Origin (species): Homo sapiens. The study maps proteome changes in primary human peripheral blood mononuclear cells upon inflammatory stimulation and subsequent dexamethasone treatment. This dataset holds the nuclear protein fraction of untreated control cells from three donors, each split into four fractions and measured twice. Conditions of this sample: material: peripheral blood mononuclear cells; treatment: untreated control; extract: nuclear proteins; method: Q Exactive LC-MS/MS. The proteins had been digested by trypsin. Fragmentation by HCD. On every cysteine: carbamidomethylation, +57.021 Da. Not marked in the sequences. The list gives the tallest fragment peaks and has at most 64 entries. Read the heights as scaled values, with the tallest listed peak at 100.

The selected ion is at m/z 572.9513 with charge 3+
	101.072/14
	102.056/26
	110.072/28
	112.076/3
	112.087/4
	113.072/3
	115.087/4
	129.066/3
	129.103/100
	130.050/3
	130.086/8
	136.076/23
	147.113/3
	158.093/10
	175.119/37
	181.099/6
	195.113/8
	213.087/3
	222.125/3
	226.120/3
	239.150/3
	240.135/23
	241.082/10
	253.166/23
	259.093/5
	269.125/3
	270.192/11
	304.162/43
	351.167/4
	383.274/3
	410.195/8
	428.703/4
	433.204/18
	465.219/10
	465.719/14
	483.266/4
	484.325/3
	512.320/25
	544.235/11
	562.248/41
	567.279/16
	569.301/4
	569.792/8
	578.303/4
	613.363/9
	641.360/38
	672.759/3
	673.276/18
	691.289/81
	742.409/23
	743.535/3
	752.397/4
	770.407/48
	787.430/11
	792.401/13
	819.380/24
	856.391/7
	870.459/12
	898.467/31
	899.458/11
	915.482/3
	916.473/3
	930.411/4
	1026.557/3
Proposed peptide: LRLEEEQKEEEER (0.90)
Chemical formula: C70H117N21O29; Monoisotopic mass: 1715.8326 Da; Mass error: -0.3 ppm; Explained intensity: 67%; Backbone bonds with an ion: 11 of 12; Observed mass: 1715.832 Da; Order not shown by the fragments: L1-R2
Peak annotations:
Q immonium 101.07
E immonium 102.06
R-17 immonium 112.09
y1-17 158.09
y1 175.12
internal EE-18 241.08
b2-17 253.17
internal EE 259.09
b2 270.19
y2 304.16
b3 383.27
y6(2+) 410.20
y3 433.20
y7-18(2+) 465.22
y7-17(2+) 465.72
a4 484.33
b4 512.32
y4-18 544.24
y4 562.25
p-17(3+) 567.28
b9-18(2+) 569.30
b9-17(2+) 569.79
b9(2+) 578.30
a5 613.36
b5 641.36
y5-18 673.28
y5 691.29
a6 742.41
b6-18 752.40
b6 770.41
y6 819.38
b7 898.47
y7-17 930.41
b8 1026.56